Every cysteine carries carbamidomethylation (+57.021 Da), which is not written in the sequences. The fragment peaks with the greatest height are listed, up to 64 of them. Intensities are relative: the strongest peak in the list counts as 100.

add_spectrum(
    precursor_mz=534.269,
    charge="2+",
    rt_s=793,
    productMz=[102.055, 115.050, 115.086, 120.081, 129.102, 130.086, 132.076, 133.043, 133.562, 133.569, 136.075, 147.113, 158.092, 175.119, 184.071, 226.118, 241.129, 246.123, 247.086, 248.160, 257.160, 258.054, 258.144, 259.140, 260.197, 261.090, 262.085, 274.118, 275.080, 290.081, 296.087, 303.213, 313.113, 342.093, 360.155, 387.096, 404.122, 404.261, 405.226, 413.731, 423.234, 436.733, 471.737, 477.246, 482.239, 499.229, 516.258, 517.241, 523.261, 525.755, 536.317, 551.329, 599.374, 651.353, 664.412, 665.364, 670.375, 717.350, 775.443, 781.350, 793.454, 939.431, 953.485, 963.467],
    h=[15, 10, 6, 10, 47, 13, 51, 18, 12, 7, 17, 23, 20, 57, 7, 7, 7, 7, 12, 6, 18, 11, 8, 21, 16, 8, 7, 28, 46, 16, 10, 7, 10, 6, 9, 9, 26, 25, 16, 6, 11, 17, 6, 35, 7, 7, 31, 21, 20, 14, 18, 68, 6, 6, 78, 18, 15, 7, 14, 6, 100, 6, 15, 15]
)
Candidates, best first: {"NCELFTRK": "high, 99%"}
Modifications: only the fixed ones; Matched intensity: 52%; Backbone bonds with an ion: 7 of 7; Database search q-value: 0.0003; Protein: Coagulation factor X (F10, P00742); Protein positions: 120-127
Matched peaks: 102.055 = immonium E | 120.081 = immonium F | 129.102 = y1-H2O+ | 130.086 = y1-NH3+ | 133.043 = immonium C(cam) | 147.113 = y1+ | 247.086 = a2+ | 258.054 = b2-NH3+ | 262.085 = internal CE-CO | 275.080 = b2+ | 290.081 = internal CE | 303.213 = y2+ | 387.096 = b3-NH3+ | 404.122 = b3+ | 404.261 = y3+ | 405.226 = internal FTR | 477.246 = y7++ | 525.755 = prec-NH3++ | 551.329 = y4+ | 664.412 = y5+ | 775.443 = y6-H2O+ | 793.454 = y6+ | 953.485 = y7+

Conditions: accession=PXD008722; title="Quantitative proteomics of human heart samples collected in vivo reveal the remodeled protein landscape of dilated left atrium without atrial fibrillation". The sample was taken from Homo sapiens. For digestion, trypsin was used. MS instrument: Q Exactive | fragmentation: HCD.